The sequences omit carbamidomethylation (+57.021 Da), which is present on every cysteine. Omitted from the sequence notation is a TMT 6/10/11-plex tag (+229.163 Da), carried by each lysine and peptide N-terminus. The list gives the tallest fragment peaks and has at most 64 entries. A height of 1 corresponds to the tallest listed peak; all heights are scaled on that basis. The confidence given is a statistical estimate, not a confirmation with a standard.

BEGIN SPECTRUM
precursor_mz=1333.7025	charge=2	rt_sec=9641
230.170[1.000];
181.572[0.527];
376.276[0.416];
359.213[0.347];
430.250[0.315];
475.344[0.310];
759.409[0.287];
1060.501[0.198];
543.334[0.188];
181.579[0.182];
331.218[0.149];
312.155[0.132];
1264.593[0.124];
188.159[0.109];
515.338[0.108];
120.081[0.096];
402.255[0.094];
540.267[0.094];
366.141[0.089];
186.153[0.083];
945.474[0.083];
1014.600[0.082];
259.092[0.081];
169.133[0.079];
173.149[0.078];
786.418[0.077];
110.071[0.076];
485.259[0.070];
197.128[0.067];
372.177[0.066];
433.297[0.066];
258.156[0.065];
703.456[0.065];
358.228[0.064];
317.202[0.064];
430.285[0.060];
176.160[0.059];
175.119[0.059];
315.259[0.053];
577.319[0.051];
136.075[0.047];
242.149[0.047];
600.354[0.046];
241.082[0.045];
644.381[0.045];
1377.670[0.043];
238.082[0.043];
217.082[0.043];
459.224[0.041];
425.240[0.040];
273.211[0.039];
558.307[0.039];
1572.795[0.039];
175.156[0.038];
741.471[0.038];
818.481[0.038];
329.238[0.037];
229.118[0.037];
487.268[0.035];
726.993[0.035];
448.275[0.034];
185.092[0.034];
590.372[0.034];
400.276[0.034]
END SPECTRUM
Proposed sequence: EALTDADDFGLQFPVDLDVK
Probability: 99%
Modifications: only the fixed ones | Formula: C115[13C]8H190N24[15N]2O39 | Theoretical neutral mass: 2665.3893 Da | Mass error: +0.4 ppm | Matched intensity: 64% | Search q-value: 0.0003
Peaks accounted for: 120.081: F immonium | 169.133: int PV-CO | 197.128: int PV | 217.082: int TD | 229.118: int DL | 230.170: intact tag | 242.149: int LQ | 312.155: int PVD | 331.218: a1 | 359.213: b1 | 376.276: y1 | 402.255: a2 | 425.240: int PVDL | 430.250: b2 | 459.224: int FPVD | 475.344: y2 | 515.338: a3 | 540.267: int PVDLD | 543.334: b3 | 590.372: y3 | 644.381: b4 | 703.456: y4 | 759.409: b5 | 818.481: y5 | 945.474: b7 | 1014.600: y7 | 1060.501: b8 | 1264.593: b10 | 1377.670: b11

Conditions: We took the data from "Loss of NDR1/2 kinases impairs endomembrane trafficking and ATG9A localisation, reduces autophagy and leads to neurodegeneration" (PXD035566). Source organism: Mus musculus. Sample conditions: strain: C57BL/6J background; material: hippocampus; time: postnatal day 20; extract: total proteome (phospho-enrichment flow-through), high-pH reversed-phase fraction; tmt mix: 5 control and 5 Ndr1/2 double knockout hippocampi; fraction: high-pH fraction 4. Cleaved with trypsin. Instrument: Orbitrap Eclipse; fragmentation: HCD.